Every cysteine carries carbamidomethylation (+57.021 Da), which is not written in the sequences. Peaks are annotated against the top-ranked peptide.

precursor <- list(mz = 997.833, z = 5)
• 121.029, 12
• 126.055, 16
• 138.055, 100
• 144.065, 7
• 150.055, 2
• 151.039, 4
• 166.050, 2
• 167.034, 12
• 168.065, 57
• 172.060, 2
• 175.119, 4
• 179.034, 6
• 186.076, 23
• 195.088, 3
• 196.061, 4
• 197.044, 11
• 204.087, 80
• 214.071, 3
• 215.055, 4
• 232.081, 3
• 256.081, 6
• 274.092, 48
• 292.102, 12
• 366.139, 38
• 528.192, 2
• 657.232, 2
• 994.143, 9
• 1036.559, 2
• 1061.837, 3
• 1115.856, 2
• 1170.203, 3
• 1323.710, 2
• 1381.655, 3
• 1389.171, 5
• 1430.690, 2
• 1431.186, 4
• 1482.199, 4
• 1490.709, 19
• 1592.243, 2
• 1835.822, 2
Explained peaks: nothing assigned
Sequence: no peptide assigned

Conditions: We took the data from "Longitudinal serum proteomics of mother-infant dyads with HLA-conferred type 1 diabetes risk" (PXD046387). This one is from Homo sapiens. Digestion: trypsin. The spectra come from Q Exactive HF, and fragmentation was by HCD.